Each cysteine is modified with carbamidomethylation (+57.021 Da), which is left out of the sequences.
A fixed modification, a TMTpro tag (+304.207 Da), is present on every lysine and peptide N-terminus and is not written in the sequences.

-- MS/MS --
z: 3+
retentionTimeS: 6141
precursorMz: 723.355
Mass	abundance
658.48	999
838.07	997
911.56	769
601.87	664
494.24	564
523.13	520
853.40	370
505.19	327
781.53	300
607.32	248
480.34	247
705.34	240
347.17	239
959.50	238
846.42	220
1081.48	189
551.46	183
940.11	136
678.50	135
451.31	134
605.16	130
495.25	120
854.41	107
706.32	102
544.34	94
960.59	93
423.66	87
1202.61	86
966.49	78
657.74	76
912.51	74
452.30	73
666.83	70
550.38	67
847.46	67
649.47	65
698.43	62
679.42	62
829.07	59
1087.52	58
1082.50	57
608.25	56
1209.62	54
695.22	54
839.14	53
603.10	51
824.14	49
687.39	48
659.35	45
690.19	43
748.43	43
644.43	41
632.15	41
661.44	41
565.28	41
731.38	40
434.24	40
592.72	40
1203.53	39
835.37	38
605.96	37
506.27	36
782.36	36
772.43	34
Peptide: EAPEDIQDLMDIFGDR
ID confidence: almost certain, 99%
Alternatives: nothing close
Mods: only the fixed ones
Elemental formula: C87[13C]7H147N21[15N]2O33S
Explained intensity: 78%
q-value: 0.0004
Protein match: GTPase IMAP family member 4 (GIMAP4, Q9NUV9)
Residues whose order the peaks leave open: P3-E4, M10-D11, D15-R16
Annotation: y3 (347.17), b1 (434.24), b6^2 (480.34), y4 (494.24), y4 iso1 (495.25), b2 (505.19), b2 iso1 (506.27), b7^2 (544.34), b8^2 (601.87), y10^2 (605.16), y5 (607.32), y5 iso1 (608.25), b9^2 (658.48), y6-NH3 (705.34), y6-NH3 iso1 (706.32), b4 (731.38), b11-H2O^2 (772.43), b11^2 (781.53), y7-H2O (835.37), b12^2 (838.07), b5 (846.42), b5 iso1 (847.46), y7 (853.40), y7 iso1 (854.41), b13^2 (911.56), b14^2 (940.11), b6 (959.50), b6 iso1 (960.59), y8 (966.49), y9 (1081.48), y9 iso1 (1082.50), b7 (1087.52), b8 (1202.61), b8 iso1 (1203.53), y10 (1209.62)

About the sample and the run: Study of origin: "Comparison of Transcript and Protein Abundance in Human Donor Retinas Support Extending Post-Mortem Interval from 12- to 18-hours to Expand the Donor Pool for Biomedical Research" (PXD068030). The biological material was derived from Homo sapiens. Conditions of this sample: material: retina (macular punch inferior to fovea); mixed in multiplex: post-mortem interval 12 h and 18 h, 7 donors; fraction: high pH fraction 22% acetonitrile. Enzyme: trypsin. The spectra come from Orbitrap Eclipse, and fragmentation was by CID. Low-resolution MS/MS; allow 0.5 m/z on fragment masses.